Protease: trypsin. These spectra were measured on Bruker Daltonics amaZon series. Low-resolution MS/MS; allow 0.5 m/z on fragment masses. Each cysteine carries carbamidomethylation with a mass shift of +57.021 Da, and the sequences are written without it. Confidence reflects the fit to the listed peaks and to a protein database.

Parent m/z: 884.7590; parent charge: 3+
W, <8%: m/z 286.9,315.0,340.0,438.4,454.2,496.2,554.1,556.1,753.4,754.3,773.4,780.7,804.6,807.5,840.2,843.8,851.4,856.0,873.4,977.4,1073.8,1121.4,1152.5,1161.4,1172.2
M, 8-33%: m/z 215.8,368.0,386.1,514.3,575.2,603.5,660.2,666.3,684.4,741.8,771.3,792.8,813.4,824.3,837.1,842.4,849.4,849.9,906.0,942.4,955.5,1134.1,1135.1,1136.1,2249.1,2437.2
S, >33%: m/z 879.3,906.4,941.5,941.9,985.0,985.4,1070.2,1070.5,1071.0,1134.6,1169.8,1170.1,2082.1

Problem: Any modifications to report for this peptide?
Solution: No, none to report.

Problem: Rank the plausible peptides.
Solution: SGAVAQGLSAINTYIGENKPEDYVR
Probability: 99%
Alternative assignments: none close

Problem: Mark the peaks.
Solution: 215.8 b3, 315.0 b4, 368.0 b5-H2O, 386.1 b5, 454.2 y7^2, 496.2 b6-H2O, 514.3 b6, 554.1 b7-NH3, 575.2 y9^2, 660.2 y11^2, 666.3 b8-H2O, 684.4 b8, 741.8 y12^2, 753.4 b9-H2O, 771.3 b9, 792.8 y13^2, 813.4 y22^3, 824.3 b10-H2O, 837.1 y23^3, 840.2 y14-H2O^2, 842.4 b10, 849.9 y14^2, 856.0 y24^3, 906.0 y15^2, 906.4 y7, 941.9 y16^2, 955.5 b11, 977.4 b20-H2O^2, 985.4 y17^2, 1070.5 y19^2, 1134.1 y20^2, 1152.5 b13-H2O, 1169.8 y21^2, 2082.1 y18, 2249.1 y20-H2O, 2437.2 y22

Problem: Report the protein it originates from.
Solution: AprA: adenylylsulfate reductase, alpha subunit (aprA, K0ND09), residues 63 to 87.

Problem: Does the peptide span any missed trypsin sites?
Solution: No missed cleavages.

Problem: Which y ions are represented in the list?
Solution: y7, y9, y11, y12, y13, y14, y15, y16, y17, y18, y19, y20, y21, y22, y23 and y24.

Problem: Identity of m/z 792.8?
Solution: The peak at m/z 792.8 is assigned to y13^2, which represents the last 13 residues (TYIGENKPEDYVR), charge 2+.